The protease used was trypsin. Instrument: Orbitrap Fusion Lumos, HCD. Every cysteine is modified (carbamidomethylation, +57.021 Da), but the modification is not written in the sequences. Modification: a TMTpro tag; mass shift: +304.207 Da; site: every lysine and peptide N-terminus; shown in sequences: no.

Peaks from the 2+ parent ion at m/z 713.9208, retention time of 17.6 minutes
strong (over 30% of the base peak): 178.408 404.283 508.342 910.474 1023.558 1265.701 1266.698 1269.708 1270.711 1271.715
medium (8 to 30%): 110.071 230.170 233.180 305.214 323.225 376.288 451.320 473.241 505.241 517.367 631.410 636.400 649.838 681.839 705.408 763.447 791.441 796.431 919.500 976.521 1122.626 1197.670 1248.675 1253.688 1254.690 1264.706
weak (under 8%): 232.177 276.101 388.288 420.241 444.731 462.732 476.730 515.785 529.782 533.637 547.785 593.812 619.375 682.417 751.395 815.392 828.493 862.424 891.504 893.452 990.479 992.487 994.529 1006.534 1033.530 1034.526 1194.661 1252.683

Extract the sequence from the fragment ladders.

Charge 2+ and m/z 713.9208 put the neutral mass of the precursor at 1425.827 Da.

Reading from the C-terminal end, the y series starts at water plus a proton (19.018):
y1 451.320: +432.302 = K(+304.21)
y2 508.342: +57.022 = G
y3 636.400: +128.058 = Q
y4 796.431: +160.031 = C(+57.02)
y5 910.474: +114.043 = N
y6 1023.558: +113.084 = L/I
Last y ion to whole peptide (MH+): 403.28 = V with the terminal +304.21

b ladder, starting at 1.007 for a proton, read from the N-terminus:
b1 404.283: +403.276 = V with the terminal +304.21
b2 517.367: +113.084 = L/I
b3 631.410: +114.043 = N
b4 791.441: +160.031 = C(+57.02)
b5 919.500: +128.059 = Q
b6 976.521: +57.021 = G
From the final b ion to the whole peptide (MH+ minus water): 432.30 = K(+304.21)

The peptide in the match is VLNCQGK, at 1425.826 Da by calculation. Telling L from I takes more than these masses.

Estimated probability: 99%
Peak annotations:
451.320	y1
508.342	y2
636.400	y3
796.431	y4
910.474	y5
1023.558	y6
404.283	b1
517.367	b2
631.410	b3
791.441	b4
919.500	b5
976.521	b6
619.375	y3-NH3
893.452	y5-NH3
1006.534	y6-NH3
376.288	a1
763.447	a4
891.504	a5
705.408	prec-NH3 2+
305.214	whole tag